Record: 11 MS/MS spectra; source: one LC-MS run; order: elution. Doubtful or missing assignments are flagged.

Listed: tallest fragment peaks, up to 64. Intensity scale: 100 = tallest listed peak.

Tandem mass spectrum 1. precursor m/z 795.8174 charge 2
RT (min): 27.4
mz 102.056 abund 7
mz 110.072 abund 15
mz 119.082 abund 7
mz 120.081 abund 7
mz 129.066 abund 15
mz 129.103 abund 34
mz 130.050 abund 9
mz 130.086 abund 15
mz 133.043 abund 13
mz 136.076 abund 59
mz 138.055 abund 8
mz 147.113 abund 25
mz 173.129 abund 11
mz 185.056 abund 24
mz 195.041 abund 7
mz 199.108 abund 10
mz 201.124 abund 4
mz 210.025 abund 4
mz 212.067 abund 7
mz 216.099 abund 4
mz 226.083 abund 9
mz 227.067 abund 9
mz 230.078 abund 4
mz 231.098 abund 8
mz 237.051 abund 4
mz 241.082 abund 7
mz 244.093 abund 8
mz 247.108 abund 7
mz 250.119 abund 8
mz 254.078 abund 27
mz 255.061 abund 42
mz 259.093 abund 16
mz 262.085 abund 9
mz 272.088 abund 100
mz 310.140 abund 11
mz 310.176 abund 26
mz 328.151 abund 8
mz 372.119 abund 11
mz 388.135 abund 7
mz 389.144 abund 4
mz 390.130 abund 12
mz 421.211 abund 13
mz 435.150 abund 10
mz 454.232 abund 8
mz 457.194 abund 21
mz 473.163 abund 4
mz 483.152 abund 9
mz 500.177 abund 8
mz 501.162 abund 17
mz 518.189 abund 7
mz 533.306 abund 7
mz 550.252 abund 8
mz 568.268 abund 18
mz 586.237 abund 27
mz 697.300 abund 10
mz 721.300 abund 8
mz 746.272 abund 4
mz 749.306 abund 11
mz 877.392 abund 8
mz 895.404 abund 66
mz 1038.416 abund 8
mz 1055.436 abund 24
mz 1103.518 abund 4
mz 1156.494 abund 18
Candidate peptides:
* [Acetyl]-DNYTC[Carbamidomethyl]PTEEEYK (firm, 99%)
Precursor error: +0.7 ppm | Source protein: Geranylgeranyl pyrophosphate synthase (GGPS1, O95749) | Organism: Homo sapiens | Observed mass: 1589.620 Da | Order not shown by the fragments: D1-N2, P6-T7
Ion assignments:
  147.113 y1
  310.176 y2
  568.268 y4
  697.300 y5
  895.404 y7
  1055.436 y8
  1156.494 y9
  272.088 b2
  435.150 b3
  129.103 y1-H2O
  130.086 y1-NH3
  421.211 y3-H2O
  550.252 y4-H2O
  877.392 y7-H2O
  1038.416 y8-NH3
  254.078 b2-H2O
  255.061 b2-NH3
  518.189 b4-H2O
  130.050 a1
  244.093 a2
  199.108 int PT
  231.098 int TE
  241.082 int EE-H2O
  259.093 int EE
  262.085 int TC[Carbamidomethyl]
  310.140 int PTE-H2O
  328.151 int PTE
  388.135 int EEE
  457.194 int PTEE
  586.237 int PTEEE
  102.056 E immonium
  133.043 C(cam) immonium
  136.076 Y immonium

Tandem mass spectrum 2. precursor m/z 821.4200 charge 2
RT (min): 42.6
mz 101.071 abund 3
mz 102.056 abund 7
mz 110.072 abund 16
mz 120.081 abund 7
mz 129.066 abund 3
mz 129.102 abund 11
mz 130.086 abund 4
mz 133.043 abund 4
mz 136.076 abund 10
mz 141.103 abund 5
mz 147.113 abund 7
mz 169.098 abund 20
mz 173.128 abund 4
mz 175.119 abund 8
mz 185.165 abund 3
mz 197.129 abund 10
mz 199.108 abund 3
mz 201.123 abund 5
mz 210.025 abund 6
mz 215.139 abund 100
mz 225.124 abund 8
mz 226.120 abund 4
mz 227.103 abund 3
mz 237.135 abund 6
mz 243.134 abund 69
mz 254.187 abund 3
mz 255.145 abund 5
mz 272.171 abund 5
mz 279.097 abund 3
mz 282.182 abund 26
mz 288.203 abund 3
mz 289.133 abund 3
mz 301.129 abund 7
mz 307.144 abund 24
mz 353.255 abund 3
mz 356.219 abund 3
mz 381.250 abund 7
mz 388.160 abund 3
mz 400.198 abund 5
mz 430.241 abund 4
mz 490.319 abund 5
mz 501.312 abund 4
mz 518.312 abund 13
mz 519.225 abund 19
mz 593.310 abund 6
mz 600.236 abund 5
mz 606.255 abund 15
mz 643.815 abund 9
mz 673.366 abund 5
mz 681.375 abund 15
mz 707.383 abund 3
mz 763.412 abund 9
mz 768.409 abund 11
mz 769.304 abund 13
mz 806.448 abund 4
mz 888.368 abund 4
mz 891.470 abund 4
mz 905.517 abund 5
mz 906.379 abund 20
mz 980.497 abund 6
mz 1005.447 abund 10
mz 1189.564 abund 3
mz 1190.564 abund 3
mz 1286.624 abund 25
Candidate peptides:
* [Acetyl]-SIIPAIVHYSPDC[Carbamidomethyl]K (firm, 99%)
Precursor error: +1.4 ppm | Source protein: L-lactate dehydrogenase C chain (LDHC, P07864) | Organism: Homo sapiens | Observed mass: 1640.825 Da | Order not shown by the fragments: S1-I2, A5-I6, H8-Y9, P11-D12
Ion assignments:
  147.113 y1
  307.144 y2
  519.225 y4
  606.255 y5
  906.379 y7
  1005.447 y8
  1189.564 y10
  1286.624 y11
  643.815 y11 2+
  243.134 b2
  356.219 b3
  129.102 y1-H2O
  130.086 y1-NH3
  289.133 y2-H2O
  888.368 y7-H2O
  225.124 b2-H2O
  102.056 a1
  215.139 a2
  141.103 int PA-CO
  169.098 int PA
  237.135 int VH
  282.182 int IPA
  301.129 int HY
  381.250 int PAIV
  388.160 int HYS
  400.198 int VHY
  518.312 int PAIVH
  681.375 int PAIVHY
  110.072 H immonium
  133.043 C(cam) immonium
  136.076 Y immonium
  1190.564 y10 13C

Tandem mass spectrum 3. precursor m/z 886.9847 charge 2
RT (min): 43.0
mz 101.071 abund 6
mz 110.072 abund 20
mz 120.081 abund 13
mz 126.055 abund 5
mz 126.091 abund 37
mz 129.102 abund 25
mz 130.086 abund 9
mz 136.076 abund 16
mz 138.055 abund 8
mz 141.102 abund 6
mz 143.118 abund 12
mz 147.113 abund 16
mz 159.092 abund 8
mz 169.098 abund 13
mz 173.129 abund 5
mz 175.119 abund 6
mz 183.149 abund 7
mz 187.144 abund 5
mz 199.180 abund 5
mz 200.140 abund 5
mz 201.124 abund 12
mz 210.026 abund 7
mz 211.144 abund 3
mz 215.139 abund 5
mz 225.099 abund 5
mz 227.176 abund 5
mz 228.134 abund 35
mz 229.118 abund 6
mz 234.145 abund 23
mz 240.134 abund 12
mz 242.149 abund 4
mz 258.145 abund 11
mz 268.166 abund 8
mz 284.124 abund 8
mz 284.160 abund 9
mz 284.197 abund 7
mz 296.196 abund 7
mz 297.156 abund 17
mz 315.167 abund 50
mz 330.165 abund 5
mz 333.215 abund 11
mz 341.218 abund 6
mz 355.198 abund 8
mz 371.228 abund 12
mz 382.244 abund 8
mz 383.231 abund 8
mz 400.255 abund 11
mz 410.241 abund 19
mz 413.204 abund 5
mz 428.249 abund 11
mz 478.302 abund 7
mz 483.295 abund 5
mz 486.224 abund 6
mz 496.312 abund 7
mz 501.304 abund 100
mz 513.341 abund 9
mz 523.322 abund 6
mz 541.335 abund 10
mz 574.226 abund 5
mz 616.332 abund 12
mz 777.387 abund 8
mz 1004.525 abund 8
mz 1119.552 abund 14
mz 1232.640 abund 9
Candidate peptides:
* [Acetyl]-KGSLLIDSSTIDPAVSK (tentative, 50%)
* K[Acetyl]GSLLIDSSTIDPAVSK (tentative, 45%)
Localization is not certain.
Source protein: 3-hydroxyisobutyrate dehydrogenase, mitochondrial (HIBADH, P31937) | Organism: Homo sapiens | Observed mass: 1771.955 Da
Ion assignments for the leading candidate:
  147.113 y1
  234.145 y2
  333.215 y3
  501.304 y5
  616.332 y6
  1004.525 y10
  1119.552 y11
  1232.640 y12
  228.134 b2
  315.167 b3
  428.249 b4
  541.335 b5
  129.102 y1-H2O
  130.086 y1-NH3
  483.295 y5-H2O
  297.156 b3-H2O
  410.241 b4-H2O
  523.322 b5-H2O
  143.118 a1
  200.140 a2
  400.255 a4
  513.341 a5
  141.102 int PA-CO
  169.098 int PA
  173.129 int SL-CO
  187.144 int TI-CO
  199.180 int LL-CO
  201.124 int SL
  215.139 int TI
  227.176 int LL
  229.118 int ID
  240.134 int GSL-H2O
  258.145 int GSL
  268.166 int PAV
  284.124 int DPA
  330.165 int TID
  355.198 int PAVS
  371.228 int GSLL

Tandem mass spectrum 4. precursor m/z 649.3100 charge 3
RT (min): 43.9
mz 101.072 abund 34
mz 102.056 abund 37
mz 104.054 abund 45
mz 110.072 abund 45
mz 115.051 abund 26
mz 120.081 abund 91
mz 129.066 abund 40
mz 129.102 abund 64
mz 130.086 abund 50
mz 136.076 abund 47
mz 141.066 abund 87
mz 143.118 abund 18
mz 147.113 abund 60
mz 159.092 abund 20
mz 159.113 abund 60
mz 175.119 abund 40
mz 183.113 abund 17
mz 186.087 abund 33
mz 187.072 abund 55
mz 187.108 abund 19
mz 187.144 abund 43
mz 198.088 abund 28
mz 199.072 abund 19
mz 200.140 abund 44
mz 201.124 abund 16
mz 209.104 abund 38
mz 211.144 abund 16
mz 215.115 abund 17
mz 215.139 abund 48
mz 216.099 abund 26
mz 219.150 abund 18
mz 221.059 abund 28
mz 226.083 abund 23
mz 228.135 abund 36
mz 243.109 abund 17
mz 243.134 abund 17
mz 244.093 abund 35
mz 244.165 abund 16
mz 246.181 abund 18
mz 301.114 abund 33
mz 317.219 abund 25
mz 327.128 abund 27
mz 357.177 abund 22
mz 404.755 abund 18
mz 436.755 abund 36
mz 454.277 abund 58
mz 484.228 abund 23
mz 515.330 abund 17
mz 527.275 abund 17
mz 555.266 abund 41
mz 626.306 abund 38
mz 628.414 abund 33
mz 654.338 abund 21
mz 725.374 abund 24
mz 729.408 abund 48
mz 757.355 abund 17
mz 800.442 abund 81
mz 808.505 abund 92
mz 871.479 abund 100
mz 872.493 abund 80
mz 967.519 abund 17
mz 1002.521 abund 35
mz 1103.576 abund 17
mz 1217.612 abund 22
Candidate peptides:
* GGAGEN[Deamidated]LENTMAAFQHAVK (fair, 65%)
* GGAGENLENTMAAFQHAVK via the M+1 peak (speculative, 30%)
Deamidation and a 13C precursor both add about 1 Da.
Source protein: Lysophospholipase D GDPD1 (GDPD1, Q8N9F7) | Organism: Homo sapiens | Observed mass: 1944.908 Da
Ion assignments for the leading candidate:
  147.113 y1
  246.181 y2
  317.219 y3
  159.113 y3 2+
  454.277 y4
  729.408 y6
  800.442 y7
  871.479 y8
  1002.521 y9
  1103.576 y10
  1217.612 y11
  115.051 b2
  186.087 b3
  243.109 b4
  129.102 y1-H2O
  130.086 y1-NH3
  215.115 a4
  357.177 int LEN
  484.228 int AFQH
  101.072 Q immonium
  102.056 E immonium
  104.054 M immonium
  110.072 H immonium
  120.081 F immonium

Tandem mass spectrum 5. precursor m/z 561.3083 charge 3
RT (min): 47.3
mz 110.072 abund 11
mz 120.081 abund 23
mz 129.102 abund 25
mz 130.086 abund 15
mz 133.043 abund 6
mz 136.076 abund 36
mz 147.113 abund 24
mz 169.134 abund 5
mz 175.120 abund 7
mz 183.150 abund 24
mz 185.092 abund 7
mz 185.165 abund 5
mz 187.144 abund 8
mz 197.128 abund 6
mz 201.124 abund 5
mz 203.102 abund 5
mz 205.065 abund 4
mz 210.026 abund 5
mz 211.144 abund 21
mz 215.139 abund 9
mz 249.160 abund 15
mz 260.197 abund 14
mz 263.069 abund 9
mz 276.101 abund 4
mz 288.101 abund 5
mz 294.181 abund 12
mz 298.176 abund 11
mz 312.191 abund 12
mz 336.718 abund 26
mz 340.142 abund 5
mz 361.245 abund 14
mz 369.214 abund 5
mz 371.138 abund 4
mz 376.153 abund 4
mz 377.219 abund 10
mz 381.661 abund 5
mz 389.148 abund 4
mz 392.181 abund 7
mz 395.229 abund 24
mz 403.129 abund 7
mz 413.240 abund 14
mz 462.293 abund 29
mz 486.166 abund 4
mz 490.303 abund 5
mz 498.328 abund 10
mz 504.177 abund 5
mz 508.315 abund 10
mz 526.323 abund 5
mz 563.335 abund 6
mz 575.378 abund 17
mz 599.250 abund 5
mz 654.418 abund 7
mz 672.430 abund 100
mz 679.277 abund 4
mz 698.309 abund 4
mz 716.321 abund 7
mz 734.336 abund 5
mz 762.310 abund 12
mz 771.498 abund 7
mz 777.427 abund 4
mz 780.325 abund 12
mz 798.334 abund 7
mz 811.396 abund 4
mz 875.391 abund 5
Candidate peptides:
* YLDM[Oxidation]GTTLVPLTTLK (firm, 99%)
Precursor error: +1.3 ppm | Observed mass: 1680.903 Da | Order not shown by the fragments: Y1-D3, M4-T7
Ion assignments:
  147.113 y1
  260.197 y2
  361.245 y3
  462.293 y4
  575.378 y5
  672.430 y6
  336.718 y6 2+
  771.498 y7
  392.181 b3
  798.334 b7
  129.102 y1-H2O
  130.086 y1-NH3
  654.418 y6-H2O
  679.277 b6-H2O
  734.336 b7-CH4SO
  780.325 b7-H2O
  249.160 a2
  169.134 int VP-CO
  183.150 int PL-CO
  185.092 int TT-H2O
  187.144 int TL-CO
  197.128 int VP
  203.102 int TT
  205.065 int M[Oxidation]G
  211.144 int PL
  215.139 int TL
  263.069 int DM[Oxidation]
  294.181 int PLT-H2O
  312.191 int PLT
  376.153 int LDM[Oxidation]
  413.240 int PLTT
  526.323 int PLTTL
  136.076 Y immonium

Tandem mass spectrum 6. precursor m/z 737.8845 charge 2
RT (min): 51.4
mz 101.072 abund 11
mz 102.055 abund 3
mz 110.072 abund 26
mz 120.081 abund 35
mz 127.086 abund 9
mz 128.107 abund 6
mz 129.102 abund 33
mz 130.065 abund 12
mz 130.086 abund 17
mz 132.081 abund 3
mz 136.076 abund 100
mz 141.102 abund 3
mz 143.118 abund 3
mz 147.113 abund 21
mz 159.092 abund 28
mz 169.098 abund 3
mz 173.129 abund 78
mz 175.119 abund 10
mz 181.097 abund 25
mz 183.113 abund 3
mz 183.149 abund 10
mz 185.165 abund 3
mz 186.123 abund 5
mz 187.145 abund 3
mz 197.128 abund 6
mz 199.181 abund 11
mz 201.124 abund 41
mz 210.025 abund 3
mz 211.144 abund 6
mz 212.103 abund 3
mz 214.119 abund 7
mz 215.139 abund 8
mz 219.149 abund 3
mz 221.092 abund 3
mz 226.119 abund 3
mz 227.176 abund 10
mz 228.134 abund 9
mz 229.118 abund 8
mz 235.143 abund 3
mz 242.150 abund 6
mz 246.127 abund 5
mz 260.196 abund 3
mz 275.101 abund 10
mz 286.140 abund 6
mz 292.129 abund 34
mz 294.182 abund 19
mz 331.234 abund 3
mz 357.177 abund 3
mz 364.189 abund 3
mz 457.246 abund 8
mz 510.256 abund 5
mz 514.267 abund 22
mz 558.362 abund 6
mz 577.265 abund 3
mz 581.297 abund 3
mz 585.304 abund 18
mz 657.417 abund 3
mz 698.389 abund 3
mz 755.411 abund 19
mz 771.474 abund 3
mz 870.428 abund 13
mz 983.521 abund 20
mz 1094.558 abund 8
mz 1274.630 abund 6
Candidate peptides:
* TVYQLN[Deamidated]GLAGYFK (firm, 99%)
Precursor error: +2.8 ppm | Source protein: Mitoferrin-1 (SLC25A37, Q9NYZ2) | Organism: Homo sapiens | Observed mass: 1473.754 Da | Order not shown by the fragments: T1-V2, L5-N6
Ion assignments:
  147.113 y1
  294.182 y2
  457.246 y3
  514.267 y4
  585.304 y5
  698.389 y6
  755.411 y7
  983.521 y9
  201.124 b2
  364.189 b3
  129.102 y1-H2O
  130.086 y1-NH3
  1094.558 y10-NH3
  183.113 b2-H2O
  173.129 a2
  221.092 int GY
  229.118 int LN[Deamidated]
  242.150 int QL
  286.140 int LN[Deamidated]G
  292.129 int YQ
  357.177 int QLN[Deamidated]
  101.072 Q immonium
  120.081 F immonium
  136.076 Y immonium

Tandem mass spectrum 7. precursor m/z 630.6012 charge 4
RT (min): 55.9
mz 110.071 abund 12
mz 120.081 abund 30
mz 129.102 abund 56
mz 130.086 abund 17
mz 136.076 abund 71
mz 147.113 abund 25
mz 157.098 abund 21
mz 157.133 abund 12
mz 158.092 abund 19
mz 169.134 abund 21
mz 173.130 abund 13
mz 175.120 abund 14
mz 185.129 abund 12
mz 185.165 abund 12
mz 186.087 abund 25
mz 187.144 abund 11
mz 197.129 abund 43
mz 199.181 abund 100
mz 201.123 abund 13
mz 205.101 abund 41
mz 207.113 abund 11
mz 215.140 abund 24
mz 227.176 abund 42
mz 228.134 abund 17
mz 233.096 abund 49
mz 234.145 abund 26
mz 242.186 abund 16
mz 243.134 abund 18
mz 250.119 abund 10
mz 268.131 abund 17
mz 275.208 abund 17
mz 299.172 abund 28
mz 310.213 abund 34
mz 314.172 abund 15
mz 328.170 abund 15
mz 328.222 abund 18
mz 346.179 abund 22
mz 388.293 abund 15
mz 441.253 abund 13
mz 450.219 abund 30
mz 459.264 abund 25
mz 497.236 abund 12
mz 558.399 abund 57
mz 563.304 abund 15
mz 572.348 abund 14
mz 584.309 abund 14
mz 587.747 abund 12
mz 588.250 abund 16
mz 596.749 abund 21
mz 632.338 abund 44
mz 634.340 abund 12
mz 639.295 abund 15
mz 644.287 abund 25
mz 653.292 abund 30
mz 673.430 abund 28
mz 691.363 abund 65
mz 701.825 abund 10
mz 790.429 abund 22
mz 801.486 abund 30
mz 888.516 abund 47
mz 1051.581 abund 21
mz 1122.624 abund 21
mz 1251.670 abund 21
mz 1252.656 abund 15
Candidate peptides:
* IITMLPTSINAIEAYSGAN[Deamidated]GILKK (firm, 99%)
Precursor error: +1.6 ppm | Source protein: 3-hydroxyisobutyrate dehydrogenase, mitochondrial (HIBADH, P31937) | Organism: Homo sapiens | Observed mass: 2518.376 Da | Order not shown by the fragments: P6-I12, G17-A18, G20-I21
Ion assignments:
  147.113 y1
  275.208 y2
  388.293 y3
  558.399 y5
  673.430 y6
  801.486 y8
  888.516 y9
  1051.581 y10
  1122.624 y11
  1251.670 y12
  227.176 b2
  328.222 b3
  459.264 b4
  572.348 b5
  129.102 y1-H2O
  130.086 y1-NH3
  310.213 b3-H2O
  441.253 b4-H2O
  199.181 a2
  299.172 int INA
  314.172 int AIE
  328.170 int ITM-H2O
  346.179 int ITM
  584.309 int PTSINA
  136.076 Y immonium

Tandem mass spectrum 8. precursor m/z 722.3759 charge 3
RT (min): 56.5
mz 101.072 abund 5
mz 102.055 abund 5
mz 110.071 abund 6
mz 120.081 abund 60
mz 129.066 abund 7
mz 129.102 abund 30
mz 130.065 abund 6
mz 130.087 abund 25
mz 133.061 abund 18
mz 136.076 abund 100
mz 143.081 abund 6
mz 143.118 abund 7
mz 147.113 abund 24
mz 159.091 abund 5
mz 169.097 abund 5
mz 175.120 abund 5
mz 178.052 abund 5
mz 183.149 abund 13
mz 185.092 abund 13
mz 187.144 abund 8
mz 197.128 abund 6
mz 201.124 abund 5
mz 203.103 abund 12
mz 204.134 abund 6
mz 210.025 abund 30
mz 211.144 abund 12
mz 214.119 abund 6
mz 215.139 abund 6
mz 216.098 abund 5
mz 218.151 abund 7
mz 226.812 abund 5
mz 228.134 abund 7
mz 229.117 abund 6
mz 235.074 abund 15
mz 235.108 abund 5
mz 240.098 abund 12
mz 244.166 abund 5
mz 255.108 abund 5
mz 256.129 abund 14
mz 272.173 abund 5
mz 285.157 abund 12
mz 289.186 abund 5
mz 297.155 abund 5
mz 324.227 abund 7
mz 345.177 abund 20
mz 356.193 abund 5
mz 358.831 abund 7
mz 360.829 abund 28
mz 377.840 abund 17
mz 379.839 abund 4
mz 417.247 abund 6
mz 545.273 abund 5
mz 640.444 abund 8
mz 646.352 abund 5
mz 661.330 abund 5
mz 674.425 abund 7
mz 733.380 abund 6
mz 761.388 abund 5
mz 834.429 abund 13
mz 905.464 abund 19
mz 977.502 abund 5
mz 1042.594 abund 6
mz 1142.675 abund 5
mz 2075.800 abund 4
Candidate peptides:
* TTAAIAAAAAAAYAAATSSAAQAAK (good, 90%)
Precursor error: -3.0 ppm | Source protein: Uncharacterized protein C16orf96 (C16orf96, A6NNT2) | Organism: Homo sapiens | Observed mass: 2164.106 Da | Order not shown by the fragments: I5-A15, S19-A21
Ion assignments:
  147.113 y1
  218.151 y2
  289.186 y3
  417.247 y4
  646.352 y7
  733.380 y8
  834.429 y9
  905.464 y10
  203.103 b2
  345.177 b4
  129.102 y1-H2O
  130.087 y1-NH3
  201.124 y2-NH3
  185.092 b2-H2O
  256.129 b3-H2O
  214.119 int AAA
  285.157 int AAAA
  101.072 Q immonium
  136.076 Y immonium

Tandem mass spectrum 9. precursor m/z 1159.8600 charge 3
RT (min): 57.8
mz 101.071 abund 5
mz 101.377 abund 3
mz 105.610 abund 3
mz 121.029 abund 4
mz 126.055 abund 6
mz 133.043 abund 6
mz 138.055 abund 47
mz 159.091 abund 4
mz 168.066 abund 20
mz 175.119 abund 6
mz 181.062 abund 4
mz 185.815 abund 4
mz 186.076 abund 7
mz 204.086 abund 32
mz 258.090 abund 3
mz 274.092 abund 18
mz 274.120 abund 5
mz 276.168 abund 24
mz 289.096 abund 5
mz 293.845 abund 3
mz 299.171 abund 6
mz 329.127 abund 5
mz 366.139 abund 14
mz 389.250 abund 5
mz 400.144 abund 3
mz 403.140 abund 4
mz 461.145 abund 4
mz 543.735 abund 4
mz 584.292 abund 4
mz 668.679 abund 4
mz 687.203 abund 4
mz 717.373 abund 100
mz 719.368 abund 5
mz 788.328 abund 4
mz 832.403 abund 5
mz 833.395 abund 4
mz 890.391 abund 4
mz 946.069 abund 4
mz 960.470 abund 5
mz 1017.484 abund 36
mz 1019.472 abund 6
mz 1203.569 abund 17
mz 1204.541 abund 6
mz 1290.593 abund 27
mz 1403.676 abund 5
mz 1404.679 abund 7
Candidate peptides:
* DSC[Carbamidomethyl]QGDSGGPLVC[Carbamidomethyl]NQSLQGIISWGQDPC[Carbamidomethyl]AITR via the M+1 peak (good, 90%)
Source protein: Kallikrein-11 (KLK11, Q9UBX7) | Organism: Homo sapiens | Observed mass: 3476.558 Da (M+1 peak) | Order not shown by the fragments: D1-I20, P27-A29
Ion assignments:
  175.119 y1
  276.168 y2
  389.250 y3
  717.373 y6
  832.403 y7
  960.470 y8
  1017.484 y9
  1203.569 y10
  1290.593 y11
  1403.676 y12
  258.090 int PC[Carbamidomethyl]
  274.120 int SW
  289.096 int C[Carbamidomethyl]Q
  299.171 int LQG
  329.127 int PC[Carbamidomethyl]A
  403.140 int C[Carbamidomethyl]NQ
  461.145 int C[Carbamidomethyl]QGD
  584.292 int PLVC[Carbamidomethyl]N
  101.071 Q immonium
  133.043 C(cam) immonium
  159.091 W immonium
  1404.679 y12 13C

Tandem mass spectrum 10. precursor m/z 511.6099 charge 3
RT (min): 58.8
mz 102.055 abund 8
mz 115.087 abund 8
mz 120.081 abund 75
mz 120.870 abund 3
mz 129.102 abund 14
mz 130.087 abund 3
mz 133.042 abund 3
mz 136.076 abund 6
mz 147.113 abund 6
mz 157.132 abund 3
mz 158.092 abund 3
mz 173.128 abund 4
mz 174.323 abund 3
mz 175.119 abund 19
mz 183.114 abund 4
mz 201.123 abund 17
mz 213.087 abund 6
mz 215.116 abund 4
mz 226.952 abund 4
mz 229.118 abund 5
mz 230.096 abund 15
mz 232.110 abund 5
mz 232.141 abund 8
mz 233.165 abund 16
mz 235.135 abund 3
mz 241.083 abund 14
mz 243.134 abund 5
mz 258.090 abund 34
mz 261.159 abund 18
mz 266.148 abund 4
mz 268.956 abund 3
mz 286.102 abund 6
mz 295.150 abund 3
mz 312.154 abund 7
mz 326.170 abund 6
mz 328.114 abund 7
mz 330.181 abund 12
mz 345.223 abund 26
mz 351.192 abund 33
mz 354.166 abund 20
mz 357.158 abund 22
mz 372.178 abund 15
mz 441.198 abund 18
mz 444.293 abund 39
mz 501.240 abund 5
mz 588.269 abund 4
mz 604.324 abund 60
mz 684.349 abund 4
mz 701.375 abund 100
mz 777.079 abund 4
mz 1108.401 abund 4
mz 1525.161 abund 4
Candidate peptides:
* EELFLSIPC[Carbamidomethyl]VLGR (firm, 99%)
Precursor error: +0.7 ppm | Source protein: L-lactate dehydrogenase C chain (LDHC, P07864) | Organism: Homo sapiens | Observed mass: 1531.808 Da | Order not shown by the fragments: E1-L3, F4-I7
Ion assignments:
  175.119 y1
  232.141 y2
  345.223 y3
  444.293 y4
  604.324 y5
  701.375 y6
  351.192 y6 2+
  372.178 b3
  158.092 y1-NH3
  215.116 y2-NH3
  684.349 y6-NH3
  241.083 b2-H2O
  354.166 b3-H2O
  102.055 a1
  173.128 int LS-CO
  183.114 int LS-H2O
  201.123 int LS
  230.096 int PC[Carbamidomethyl]-CO
  233.165 int LF-CO
  243.134 int EL
  258.090 int PC[Carbamidomethyl]
  261.159 int LF
  357.158 int PC[Carbamidomethyl]V
  120.081 F immonium
  133.042 C(cam) immonium

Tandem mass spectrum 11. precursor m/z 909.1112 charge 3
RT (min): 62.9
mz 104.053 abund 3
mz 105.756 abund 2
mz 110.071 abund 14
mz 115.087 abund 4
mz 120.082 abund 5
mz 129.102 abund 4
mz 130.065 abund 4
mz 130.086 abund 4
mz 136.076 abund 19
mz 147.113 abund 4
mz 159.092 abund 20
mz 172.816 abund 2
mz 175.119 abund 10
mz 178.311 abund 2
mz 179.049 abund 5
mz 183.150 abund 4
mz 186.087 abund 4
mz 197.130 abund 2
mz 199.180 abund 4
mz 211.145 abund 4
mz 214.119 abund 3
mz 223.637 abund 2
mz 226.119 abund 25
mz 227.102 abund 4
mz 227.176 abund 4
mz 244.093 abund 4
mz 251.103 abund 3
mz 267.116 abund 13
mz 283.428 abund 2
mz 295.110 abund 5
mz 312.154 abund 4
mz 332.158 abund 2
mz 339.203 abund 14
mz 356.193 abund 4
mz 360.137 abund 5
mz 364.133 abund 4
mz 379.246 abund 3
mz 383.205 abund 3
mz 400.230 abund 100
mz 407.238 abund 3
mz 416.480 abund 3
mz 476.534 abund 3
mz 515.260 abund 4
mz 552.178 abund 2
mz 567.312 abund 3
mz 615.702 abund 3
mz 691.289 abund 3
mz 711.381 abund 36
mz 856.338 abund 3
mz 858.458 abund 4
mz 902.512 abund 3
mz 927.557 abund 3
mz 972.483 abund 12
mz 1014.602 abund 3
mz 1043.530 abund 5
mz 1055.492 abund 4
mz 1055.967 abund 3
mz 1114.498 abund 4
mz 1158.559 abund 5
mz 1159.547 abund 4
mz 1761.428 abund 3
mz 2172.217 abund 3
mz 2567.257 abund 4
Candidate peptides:
* MYSYVTEELPQLIN[Deamidated]ANFPVDPQR (good, 90%)
Precursor error: +0.5 ppm | Source protein: S-formylglutathione hydrolase (ESD, P10768) | Organism: Homo sapiens | Observed mass: 2724.312 Da | Order not shown by the fragments: M1-Y2, S3-I13, P18-V19, P21-Q22
Ion assignments:
  175.119 y1
  400.230 y3
  515.260 y4
  711.381 y6
  356.193 y6 2+
  858.458 y7
  972.483 y8
  1043.530 y9
  1158.559 y10
  295.110 b2
  383.205 y3-NH3
  364.133 b3-H2O
  267.116 a2
  183.150 int LP-CO
  186.087 int AN
  197.130 int PV
  199.180 int LI-CO
  211.145 int LP
  226.119 int PQ
  227.176 int LI
  251.103 int YS
  312.154 int PVD
  339.203 int LPQ
  567.312 int PQLIN[Deamidated]
  104.053 M immonium
  120.082 F immonium
  136.076 Y immonium

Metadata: Sample source (organism): Homo sapiens. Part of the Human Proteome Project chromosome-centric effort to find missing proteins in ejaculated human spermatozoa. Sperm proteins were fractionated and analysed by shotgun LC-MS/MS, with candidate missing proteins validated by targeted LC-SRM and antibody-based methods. For digestion, trypsin was used. Acquired with HCD fragmentation.